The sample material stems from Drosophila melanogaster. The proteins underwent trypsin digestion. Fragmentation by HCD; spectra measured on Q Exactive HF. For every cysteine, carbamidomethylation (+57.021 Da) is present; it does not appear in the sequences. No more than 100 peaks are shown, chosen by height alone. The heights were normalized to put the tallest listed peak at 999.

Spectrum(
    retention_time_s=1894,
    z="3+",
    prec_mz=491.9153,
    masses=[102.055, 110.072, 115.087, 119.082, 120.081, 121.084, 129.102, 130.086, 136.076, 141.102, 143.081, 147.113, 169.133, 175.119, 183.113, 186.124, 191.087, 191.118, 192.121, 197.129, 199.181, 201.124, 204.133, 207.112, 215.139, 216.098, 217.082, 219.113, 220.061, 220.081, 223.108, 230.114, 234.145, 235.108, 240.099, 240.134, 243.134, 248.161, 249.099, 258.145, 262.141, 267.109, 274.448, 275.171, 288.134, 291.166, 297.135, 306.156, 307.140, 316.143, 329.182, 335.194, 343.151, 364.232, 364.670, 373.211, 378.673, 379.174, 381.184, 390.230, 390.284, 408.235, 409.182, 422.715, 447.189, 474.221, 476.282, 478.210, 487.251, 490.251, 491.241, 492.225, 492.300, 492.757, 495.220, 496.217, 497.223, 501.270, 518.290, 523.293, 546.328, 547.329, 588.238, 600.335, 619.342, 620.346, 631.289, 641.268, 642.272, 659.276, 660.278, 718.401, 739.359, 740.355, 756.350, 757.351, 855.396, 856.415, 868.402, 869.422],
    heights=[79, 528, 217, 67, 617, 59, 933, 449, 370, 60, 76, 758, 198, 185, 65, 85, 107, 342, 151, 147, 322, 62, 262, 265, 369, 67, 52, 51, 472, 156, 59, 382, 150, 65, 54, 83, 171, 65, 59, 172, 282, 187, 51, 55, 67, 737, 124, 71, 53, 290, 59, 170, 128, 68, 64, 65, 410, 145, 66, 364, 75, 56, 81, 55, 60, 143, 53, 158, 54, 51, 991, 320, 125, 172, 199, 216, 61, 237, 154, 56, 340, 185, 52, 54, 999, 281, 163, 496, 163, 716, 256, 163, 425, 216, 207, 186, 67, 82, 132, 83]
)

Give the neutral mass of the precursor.
1472.724 Da, obtained as 3 × (m/z − 1.00728).

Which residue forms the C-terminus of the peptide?
Lysine, K.

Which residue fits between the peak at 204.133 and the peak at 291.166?
That is a gap of 87.033, so it matches serine (S) (residue mass 87.032).

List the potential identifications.
AAEHSYPVTQVSGK 99%

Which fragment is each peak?
102.055 is Imm-E; 110.072 is Imm-H; 115.087 is a2; 129.102 is y1-H2O; 130.086 is y1-NH3; 136.076 is Imm-Y; 143.081 is b2; 147.113 is y1; 169.133 is internal PV-CO; 183.113 is internal VT-H2O; 186.124 is y2-H2O; 197.129 is internal PV; 201.124 is internal VT; 204.133 is y2; 230.114 is internal TQ; 249.099 is internal EH-H2O; 267.109 is internal EH; 291.166 is y3; 329.182 is internal VTQ; 373.211 is y4-NH3; 378.673 is b7 2+; 379.174 is b7 2+ iso1; 381.184 is a4; 390.230 is y4; 408.235 is y8 2+; 409.182 is b4; 478.210 is b5-H2O; 496.217 is b5; 497.223 is b5 iso1; 501.270 is y5-NH3; 518.290 is y5; 619.342 is y6; 620.346 is y6 iso1; 641.268 is b6-H2O; 642.272 is b6-H2O iso1; 659.276 is b6; 660.278 is b6 iso1; 718.401 is y7; 855.396 is b8